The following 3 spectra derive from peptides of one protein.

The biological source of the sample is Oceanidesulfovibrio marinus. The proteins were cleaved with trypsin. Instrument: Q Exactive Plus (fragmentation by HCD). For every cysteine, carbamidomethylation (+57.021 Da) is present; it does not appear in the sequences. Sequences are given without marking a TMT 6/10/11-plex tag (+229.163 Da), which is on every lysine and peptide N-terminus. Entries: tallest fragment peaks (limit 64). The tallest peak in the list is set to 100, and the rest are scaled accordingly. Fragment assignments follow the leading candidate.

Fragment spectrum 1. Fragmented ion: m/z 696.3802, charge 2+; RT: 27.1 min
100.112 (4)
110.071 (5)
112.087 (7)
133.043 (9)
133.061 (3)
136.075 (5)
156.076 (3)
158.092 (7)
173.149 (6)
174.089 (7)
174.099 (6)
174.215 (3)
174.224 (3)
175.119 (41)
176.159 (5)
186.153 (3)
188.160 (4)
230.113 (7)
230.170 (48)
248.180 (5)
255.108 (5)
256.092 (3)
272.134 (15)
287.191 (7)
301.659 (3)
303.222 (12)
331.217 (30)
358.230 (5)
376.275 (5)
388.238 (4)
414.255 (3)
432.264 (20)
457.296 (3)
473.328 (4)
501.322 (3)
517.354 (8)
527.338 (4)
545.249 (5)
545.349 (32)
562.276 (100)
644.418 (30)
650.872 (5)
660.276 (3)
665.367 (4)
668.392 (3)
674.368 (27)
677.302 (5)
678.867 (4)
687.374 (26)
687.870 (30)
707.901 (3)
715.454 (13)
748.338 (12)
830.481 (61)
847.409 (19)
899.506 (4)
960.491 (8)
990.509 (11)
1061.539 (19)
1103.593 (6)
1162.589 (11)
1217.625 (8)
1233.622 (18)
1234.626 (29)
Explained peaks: y1 +R at 175.119, y4 +CLN at 562.276, y5 +D at 677.302, y6 +A at 748.338, y7 +V at 847.409, y8 +I at 960.491, y9 +T at 1061.539, b1 +T at 331.217, b2 +T at 432.264, b3 +I at 545.349, b4 +V at 644.418, b5 +A at 715.454, b6 +D at 830.481, b7 +C at 990.509, b8 +L at 1103.593, y1-NH3 at 158.092, y2-NH3 at 272.134, y4-NH3 at 545.249, y5-NH3 at 660.276, b2-H2O at 414.255, b3-H2O at 527.338, a1 at 303.222, a3 at 517.354, precursor-H2O^2 at 687.374, precursor-NH3^2 at 687.870, R-NH3 immonium at 112.087, C(cam) immonium at 133.043, intact tag at 230.170
Shortlist:
#1 TTIVADCLNR - confident, 99%

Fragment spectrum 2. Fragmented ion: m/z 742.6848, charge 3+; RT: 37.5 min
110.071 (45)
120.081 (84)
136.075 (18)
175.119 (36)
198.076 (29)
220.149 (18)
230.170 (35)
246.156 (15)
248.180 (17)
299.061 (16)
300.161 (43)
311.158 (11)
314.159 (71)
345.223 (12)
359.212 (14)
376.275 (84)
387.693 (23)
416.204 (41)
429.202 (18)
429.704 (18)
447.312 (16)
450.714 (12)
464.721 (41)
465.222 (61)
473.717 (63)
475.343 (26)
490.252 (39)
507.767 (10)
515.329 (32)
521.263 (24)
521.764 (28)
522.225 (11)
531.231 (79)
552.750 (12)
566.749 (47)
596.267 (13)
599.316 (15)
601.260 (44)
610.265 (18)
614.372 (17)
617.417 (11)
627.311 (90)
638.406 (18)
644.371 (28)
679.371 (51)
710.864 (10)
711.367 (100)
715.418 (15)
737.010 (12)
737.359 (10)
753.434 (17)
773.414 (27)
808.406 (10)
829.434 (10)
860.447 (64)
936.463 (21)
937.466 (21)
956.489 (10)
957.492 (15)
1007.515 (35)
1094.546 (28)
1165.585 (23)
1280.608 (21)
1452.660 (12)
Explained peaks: y1 +R at 175.119, y2 +A at 246.156, y3 +V at 345.223, y5 +GL at 515.329, y6 +E at 644.371, y7 +E at 773.414, y8 +S at 860.447, y9 +F at 1007.515, y10 +S at 1094.546, y11 +A at 1165.585, y12 +D at 1280.608, y14 +GN(+0.98) at 1452.660, b1 +E at 359.212, b2 +M at 490.252, b3 +H at 627.311, b3^2 at 314.159, b4^2 +F at 387.693, b5^2 +G at 416.204, b6^2 +N(+0.98) at 473.717, b7^2 +D at 531.231, b8^2 +A at 566.749, b9^2 +S at 610.265, b7-H2O^2 at 522.225, b9-H2O^2 at 601.260, a3 at 599.316, precursor-NH3^3 at 737.010, H immonium at 110.071, F immonium at 120.081, intact tag at 230.170
Shortlist:
#1 EMHFGN(+0.98)DASFSEEGLVAR - confident, 99%

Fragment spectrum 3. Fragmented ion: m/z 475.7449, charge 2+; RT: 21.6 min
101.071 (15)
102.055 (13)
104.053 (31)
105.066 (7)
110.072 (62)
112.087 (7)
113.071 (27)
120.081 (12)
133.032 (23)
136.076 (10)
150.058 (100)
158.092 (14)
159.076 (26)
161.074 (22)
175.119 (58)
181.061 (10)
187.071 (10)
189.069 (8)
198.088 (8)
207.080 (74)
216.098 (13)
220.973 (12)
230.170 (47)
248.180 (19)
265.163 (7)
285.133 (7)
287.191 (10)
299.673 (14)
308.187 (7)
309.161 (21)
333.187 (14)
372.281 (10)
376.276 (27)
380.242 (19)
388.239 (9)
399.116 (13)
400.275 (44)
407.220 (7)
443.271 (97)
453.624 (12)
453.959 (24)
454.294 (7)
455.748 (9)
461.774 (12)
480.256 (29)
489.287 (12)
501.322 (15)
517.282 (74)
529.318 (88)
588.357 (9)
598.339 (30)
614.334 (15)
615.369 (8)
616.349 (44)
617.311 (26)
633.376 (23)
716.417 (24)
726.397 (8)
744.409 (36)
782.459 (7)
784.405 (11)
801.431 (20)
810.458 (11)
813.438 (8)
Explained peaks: y1 +M at 150.058, y2 +G at 207.080, b1 +G at 287.191, b2 +L at 400.275, b3 +E at 529.318, b4 +S at 616.349, b5 +Q at 744.409, b6 +G at 801.431, y2-H2O at 189.069, b4-H2O at 598.339, b5-H2O at 726.397, b6-NH3 at 784.405, a2 at 372.281, a3 at 501.322, a4 at 588.357, a5 at 716.417, Q immonium at 101.071, E immonium at 102.055, M immonium at 104.053, intact tag at 230.170
Shortlist:
#1 GLESQGM - confident, 99%

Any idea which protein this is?
Methionine--tRNA ligase (metG, A0ABX6NAD1).

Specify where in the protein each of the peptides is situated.
TTIVADCLNR (24-33), EMHFGNDASFSEEGLVAR (326-343), GLESQGM (621-627).

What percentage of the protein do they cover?
35 of 653 residues covered (5%).